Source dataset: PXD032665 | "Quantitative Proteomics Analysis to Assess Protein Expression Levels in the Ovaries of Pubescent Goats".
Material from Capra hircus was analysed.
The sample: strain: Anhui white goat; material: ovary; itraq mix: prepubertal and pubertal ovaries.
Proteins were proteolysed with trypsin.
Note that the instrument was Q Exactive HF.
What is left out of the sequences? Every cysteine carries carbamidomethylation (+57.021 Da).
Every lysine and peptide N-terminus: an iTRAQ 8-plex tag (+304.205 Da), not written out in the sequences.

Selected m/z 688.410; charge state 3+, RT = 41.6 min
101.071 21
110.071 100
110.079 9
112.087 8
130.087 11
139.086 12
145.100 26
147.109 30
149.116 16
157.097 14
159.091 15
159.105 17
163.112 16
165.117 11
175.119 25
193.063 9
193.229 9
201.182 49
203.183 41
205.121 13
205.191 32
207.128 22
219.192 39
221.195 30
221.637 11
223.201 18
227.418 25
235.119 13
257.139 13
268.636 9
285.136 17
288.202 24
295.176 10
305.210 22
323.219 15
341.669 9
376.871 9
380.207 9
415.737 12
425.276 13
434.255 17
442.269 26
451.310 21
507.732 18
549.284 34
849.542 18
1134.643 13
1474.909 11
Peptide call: HFLQVLGDKEIR
Estimated probability: 98%
Elemental formula: C80[13C]14H155N25[15N]2O24; Theoretical neutral mass: 2062.2149 Da; Intensity explained: 31%; Bond coverage: 6 of 11; Precursor neutral mass: 2062.208 Da
Ion assignments: 101.071 -> imm(Q), 110.071 -> imm(H), 112.087 -> imm(R-NH3), 175.119 -> y1+, 221.637 -> b1++, 288.202 -> y2+, 295.176 -> b2++, 305.210 -> intact tag, 415.737 -> b4++, 425.276 -> y4++, 442.269 -> b1+, 849.542 -> y4+, 1474.909 -> y10+